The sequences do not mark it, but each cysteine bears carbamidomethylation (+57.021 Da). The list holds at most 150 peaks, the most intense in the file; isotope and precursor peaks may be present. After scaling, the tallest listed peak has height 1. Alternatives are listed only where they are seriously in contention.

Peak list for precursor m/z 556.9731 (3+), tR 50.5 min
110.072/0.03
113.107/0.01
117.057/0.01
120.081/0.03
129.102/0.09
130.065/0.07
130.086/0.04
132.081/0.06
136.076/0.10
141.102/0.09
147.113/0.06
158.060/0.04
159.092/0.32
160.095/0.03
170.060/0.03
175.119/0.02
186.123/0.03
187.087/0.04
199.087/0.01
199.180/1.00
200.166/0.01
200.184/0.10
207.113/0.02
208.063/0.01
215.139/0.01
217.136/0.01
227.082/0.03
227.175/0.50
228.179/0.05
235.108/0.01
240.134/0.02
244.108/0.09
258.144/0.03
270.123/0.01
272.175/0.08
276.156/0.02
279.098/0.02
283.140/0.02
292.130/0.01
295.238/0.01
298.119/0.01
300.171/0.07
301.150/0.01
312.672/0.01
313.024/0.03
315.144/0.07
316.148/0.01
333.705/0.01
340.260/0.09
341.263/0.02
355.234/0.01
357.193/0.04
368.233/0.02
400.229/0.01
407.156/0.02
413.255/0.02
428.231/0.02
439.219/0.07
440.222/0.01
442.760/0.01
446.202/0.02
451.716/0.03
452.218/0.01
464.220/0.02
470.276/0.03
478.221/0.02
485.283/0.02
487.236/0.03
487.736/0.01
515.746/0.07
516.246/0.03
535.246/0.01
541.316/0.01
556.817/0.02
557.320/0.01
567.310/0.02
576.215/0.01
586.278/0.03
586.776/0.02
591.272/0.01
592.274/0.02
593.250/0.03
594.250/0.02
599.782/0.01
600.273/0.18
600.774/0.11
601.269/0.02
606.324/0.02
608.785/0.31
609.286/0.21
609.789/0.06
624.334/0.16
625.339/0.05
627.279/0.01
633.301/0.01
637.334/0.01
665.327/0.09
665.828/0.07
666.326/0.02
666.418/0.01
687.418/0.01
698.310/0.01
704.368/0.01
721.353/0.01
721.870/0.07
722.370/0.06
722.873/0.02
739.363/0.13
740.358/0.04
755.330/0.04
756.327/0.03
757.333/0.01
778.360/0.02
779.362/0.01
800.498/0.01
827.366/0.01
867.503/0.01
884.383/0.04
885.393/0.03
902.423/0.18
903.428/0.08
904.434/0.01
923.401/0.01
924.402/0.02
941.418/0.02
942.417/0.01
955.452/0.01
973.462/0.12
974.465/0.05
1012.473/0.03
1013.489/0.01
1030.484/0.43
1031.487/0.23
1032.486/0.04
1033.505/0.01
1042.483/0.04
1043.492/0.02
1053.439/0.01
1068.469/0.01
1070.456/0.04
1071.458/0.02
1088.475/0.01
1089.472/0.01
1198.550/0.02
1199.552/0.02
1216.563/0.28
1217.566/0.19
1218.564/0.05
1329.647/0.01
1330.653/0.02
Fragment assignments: 147.113 is y1 +K; 276.156 is y2 +E; 439.219 is y3 +Y; 567.310 is y4 +K; 624.334 is y5 +G; 312.672 is y5 2+; 739.363 is y6 +D; 902.423 is y7 +Y; 451.716 is y7 2+; 973.462 is y8 +A; 487.236 is y8 2+; 1030.484 is y9 +G; 515.746 is y9 2+; 1216.563 is y10 +W; 608.785 is y10 2+; 1329.647 is y11 +I; 665.327 is y11 2+; 721.870 is y12 2+ +I; 227.175 is b2 +LI; 340.260 is b3 +I; 129.102 is y1-H2O; 130.086 is y1-NH3; 258.144 is y2-H2O; 606.324 is y5-H2O; 721.353 is y6-H2O; 955.452 is y8-H2O; 1012.473 is y9-H2O; 1198.550 is y10-H2O; 599.782 is y10-H2O 2+; 600.273 is y10-NH3 2+; 199.180 is a2; 186.123 is int(GK); 207.113 is int(AY-CO); 235.108 is int(AY); 244.108 is int(WG); 272.175 is int(IW-CO); 279.098 is int(YD); 292.130 is int(GAY); 300.171 is int(IW); 301.150 is int(DGK); 315.144 is int(WGA); 357.193 is int(IWG); 407.156 is int(GAYD); 413.255 is int(IIW); 428.231 is int(IWGA); 470.276 is int(IIWG); 136.076 is Imm-Y; 159.092 is Imm-W; 160.095 is Imm-W M+1; 200.184 is a2 M+1; 228.179 is b2 M+1; 316.148 is int(WGA) M+1; 341.263 is b3 M+1; 440.222 is y3 M+1; 452.218 is y7 2+ M+1; 487.736 is y8 2+ M+1; 516.246 is y9 2+ M+1; 600.774 is y10-NH3 2+ M+1; 609.286 is y10 2+ M+1; 609.789 is y10 2+ M+2; 625.339 is y5 M+1; 665.828 is y11 2+ M+1; 666.326 is y11 2+ M+2; 722.370 is y12 2+ M+1; 722.873 is y12 2+ M+2; 903.428 is y7 M+1; 904.434 is y7 M+2; 974.465 is y8 M+1; 1031.487 is y9 M+1; 1032.486 is y9 M+2; 1199.552 is y10-H2O M+1; 1217.566 is y10 M+1; 1218.564 is y10 M+2; 1330.653 is y11 M+1
Leading candidate: LIIIWGAYDGKYEK
Estimated probability: 99%
PTMs: none
Molecular formula: C81H121N17O21
Theoretical neutral mass: 1667.8923 Da
Precursor mass error: +3.1 ppm
Matched intensity: 82%
Bond coverage: 12 of 13
Protein match: WD repeat-containing protein 5B (WDR5B, Q86VZ2)
Order not shown by the fragments: none

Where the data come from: Sample: Homo sapiens. The proteins underwent trypsin digestion. Acquired with HCD fragmentation.